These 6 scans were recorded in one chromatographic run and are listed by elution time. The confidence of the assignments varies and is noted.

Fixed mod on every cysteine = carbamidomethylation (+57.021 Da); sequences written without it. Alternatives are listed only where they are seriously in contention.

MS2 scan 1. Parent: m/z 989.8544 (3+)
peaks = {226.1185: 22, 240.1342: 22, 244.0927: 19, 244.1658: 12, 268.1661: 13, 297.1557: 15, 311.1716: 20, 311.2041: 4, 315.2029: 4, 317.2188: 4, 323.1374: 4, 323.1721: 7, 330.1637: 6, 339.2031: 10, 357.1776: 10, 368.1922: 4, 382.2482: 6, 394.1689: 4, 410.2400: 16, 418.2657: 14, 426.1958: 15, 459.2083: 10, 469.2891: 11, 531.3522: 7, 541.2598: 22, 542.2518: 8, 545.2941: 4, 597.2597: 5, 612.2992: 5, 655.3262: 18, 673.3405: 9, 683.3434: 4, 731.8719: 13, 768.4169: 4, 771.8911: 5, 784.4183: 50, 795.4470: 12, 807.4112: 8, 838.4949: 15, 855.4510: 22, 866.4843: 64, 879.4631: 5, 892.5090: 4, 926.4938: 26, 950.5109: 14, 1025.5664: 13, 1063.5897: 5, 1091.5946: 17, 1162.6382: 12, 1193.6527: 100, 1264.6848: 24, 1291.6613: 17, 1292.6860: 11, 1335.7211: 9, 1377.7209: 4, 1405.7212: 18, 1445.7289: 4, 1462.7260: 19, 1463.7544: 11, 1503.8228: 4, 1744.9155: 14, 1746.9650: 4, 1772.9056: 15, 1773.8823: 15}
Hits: no confident match

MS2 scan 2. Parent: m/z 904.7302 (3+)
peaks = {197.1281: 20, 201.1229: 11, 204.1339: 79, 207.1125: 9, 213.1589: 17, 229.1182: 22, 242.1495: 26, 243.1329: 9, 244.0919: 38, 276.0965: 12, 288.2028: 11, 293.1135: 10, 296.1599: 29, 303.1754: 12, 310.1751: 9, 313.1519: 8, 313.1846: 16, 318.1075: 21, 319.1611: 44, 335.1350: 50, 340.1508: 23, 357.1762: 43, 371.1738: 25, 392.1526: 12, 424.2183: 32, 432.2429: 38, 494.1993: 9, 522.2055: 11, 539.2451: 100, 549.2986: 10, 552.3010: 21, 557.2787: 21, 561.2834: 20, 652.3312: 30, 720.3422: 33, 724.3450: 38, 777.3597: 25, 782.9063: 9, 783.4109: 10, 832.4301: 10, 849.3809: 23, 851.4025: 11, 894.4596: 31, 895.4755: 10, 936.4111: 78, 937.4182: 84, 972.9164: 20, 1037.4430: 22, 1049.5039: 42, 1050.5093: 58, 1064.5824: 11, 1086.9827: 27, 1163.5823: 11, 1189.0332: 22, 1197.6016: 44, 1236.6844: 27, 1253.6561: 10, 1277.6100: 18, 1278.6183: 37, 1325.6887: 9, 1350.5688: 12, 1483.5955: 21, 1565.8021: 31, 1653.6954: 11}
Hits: no confident match

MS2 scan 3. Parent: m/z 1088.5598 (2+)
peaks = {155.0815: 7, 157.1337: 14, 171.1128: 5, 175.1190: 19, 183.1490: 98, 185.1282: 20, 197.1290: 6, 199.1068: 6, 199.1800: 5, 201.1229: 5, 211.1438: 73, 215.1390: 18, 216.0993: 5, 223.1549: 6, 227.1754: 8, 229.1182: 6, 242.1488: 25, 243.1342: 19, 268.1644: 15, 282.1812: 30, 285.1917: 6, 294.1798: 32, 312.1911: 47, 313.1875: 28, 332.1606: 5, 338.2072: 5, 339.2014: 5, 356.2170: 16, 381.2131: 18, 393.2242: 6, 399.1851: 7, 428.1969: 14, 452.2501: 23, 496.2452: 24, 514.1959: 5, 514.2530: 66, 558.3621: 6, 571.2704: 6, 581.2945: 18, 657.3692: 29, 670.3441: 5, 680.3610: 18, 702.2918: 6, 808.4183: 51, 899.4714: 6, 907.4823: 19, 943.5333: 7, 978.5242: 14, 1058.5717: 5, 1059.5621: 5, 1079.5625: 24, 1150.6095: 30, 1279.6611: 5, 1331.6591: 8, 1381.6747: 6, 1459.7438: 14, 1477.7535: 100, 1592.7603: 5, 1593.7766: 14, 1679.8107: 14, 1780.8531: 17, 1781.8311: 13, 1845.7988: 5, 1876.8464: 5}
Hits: no confident match
Seems to contain ions of: LAPITSDPTEATAVGAVEASFK, charge 2, m/z 1088.07; its peaks: b2 185.1282, b3 282.1812, y2 294.1798, y3 381.2131, y4 452.2501, y5 581.2945, y6 680.3610, y8 808.4183, y9 907.4823, y10 978.5242, y12 1150.6095, y13 1279.6611, y15 1477.7535, y17 1679.8107, y18 1780.8531

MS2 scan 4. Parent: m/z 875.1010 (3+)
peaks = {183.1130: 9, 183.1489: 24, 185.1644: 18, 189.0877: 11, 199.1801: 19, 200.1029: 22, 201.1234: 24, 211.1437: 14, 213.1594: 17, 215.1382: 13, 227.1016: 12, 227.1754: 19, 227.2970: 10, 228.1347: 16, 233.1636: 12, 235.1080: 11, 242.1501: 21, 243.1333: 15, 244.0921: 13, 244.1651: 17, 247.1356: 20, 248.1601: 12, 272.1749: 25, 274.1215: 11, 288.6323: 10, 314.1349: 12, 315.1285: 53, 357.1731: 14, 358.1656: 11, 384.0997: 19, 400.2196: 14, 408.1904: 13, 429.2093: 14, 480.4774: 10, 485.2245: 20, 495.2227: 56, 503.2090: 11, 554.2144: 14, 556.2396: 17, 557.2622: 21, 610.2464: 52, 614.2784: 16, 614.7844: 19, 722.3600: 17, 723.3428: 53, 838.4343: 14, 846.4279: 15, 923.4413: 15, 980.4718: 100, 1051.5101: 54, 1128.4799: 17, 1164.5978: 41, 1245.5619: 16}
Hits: no reliable match

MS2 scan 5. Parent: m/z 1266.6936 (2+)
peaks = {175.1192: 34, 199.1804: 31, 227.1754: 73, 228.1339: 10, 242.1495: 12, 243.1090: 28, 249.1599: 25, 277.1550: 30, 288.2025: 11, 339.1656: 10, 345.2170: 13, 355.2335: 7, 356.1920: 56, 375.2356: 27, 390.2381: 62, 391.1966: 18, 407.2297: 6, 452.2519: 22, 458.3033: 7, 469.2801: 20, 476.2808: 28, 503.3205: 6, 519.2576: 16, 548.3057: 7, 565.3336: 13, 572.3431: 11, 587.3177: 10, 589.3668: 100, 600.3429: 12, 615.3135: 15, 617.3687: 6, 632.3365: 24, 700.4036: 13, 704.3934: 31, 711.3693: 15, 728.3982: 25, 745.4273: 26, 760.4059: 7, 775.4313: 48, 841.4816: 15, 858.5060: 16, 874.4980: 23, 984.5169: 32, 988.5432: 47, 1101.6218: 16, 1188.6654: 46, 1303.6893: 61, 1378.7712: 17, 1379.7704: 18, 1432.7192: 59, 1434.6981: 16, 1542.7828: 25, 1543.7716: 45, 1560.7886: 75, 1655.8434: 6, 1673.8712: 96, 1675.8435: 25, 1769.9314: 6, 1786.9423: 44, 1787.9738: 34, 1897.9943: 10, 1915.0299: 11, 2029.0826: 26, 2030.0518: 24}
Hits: none found

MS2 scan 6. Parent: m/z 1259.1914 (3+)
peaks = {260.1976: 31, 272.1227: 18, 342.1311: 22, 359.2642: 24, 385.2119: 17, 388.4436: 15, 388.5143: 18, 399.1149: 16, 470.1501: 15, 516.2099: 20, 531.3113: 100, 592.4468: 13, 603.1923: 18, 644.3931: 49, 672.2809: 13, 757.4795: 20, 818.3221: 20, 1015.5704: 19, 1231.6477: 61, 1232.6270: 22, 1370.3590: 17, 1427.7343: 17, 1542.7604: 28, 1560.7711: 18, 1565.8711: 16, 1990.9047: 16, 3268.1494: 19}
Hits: unknown

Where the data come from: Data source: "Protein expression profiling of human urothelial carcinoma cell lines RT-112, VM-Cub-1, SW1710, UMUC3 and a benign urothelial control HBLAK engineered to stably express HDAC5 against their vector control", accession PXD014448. The biological source of the sample is Homo sapiens. Cells lysed in urea/thiourea/CHAPS buffer, proteins stacked in acrylamide gel, in-gel trypsin digestion; label-free LC-MS on Ultimate 3000 RSLC with 2 h gradient and Q Exactive Plus, data-dependent top10; MaxQuant LFQ. The protein sample was treated with trypsin for digestion. Fragmented using HCD.